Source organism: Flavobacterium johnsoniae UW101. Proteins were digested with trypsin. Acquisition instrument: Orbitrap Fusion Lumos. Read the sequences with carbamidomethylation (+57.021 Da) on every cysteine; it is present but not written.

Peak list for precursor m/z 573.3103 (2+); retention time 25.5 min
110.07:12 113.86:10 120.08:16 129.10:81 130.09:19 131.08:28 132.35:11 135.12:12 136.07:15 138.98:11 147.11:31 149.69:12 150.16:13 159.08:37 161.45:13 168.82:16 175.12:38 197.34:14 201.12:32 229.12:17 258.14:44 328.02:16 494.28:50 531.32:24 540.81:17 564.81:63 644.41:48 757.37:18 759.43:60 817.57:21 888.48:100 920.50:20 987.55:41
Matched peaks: a2 at 131.08; b2 at 159.08; y1 at 175.12; int VE-CO at 201.12; int VE at 229.12; b3 at 258.14; y8 2+ at 494.28; y4 at 531.32; y5 at 644.41; y6 at 759.43; y7 at 888.48; y8 at 987.55
Best hit: SAVEDLKVER
Est. probability: 99%
Calculated monoisotopic mass: 1144.6088 Da
Taxon: Flavobacterium johnsoniae
Observed mass: 1144.606 Da
Residues the ladder does not order: S1-A2, K7-E9